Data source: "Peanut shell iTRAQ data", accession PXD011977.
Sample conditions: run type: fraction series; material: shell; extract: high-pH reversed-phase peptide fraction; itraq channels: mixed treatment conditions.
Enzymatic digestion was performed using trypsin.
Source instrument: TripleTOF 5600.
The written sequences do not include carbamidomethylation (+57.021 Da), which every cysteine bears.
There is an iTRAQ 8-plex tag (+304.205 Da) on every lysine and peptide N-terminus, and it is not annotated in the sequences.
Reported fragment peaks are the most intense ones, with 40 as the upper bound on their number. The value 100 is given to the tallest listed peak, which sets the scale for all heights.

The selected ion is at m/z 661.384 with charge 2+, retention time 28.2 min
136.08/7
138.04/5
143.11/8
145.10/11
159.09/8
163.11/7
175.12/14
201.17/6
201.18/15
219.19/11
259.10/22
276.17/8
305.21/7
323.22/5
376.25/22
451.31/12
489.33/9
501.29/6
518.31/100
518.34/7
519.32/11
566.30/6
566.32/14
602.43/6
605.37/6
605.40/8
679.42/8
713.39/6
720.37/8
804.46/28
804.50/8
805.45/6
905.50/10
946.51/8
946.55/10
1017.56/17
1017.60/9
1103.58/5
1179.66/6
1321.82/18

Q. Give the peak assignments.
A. 175.12 (y1+ +R) | 518.31 (y4+ +PVF) | 720.37 (y6+ +SD) | 946.55 (y8+ +LL) | 376.25 (b1+ +A) | 489.33 (b2+ +L) | 602.43 (b3+ +L) | 804.50 (b5+ +SD) | 501.29 (y4-NH3+) | 305.21 (intact tag)

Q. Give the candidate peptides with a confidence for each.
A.
1. ALLSDPVFR [0.95]

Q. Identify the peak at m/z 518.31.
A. The ion observed at m/z 518.31 is y4+. It represents the last 4 residues (PVFR), charge 1+.

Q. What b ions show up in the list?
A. b1, b2, b3 and b5.